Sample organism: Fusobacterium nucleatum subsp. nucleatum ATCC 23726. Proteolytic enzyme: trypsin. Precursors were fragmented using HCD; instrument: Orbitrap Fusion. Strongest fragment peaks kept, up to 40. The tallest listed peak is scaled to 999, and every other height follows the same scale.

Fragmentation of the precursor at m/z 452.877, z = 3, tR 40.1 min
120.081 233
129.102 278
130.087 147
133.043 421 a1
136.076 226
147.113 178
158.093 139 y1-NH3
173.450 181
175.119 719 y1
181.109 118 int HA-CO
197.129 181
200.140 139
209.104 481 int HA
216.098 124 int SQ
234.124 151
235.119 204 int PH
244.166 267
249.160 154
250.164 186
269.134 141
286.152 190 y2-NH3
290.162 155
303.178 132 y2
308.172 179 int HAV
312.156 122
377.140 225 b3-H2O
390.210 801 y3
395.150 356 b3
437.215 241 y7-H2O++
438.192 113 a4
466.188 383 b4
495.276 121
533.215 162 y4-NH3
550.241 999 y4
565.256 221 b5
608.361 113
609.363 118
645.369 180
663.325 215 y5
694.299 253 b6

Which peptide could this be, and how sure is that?
C[+57.0215]PHAVELC[+57.0215]SQR
Confidence: confident, 99%

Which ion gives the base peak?
Peak m/z 550.241 -> y4: the last 4 residues (CSQR), charge 1+.

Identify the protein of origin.
ABC transporter, ATP-binding protein (oppD2, D5RBV0), residues 292 to 302.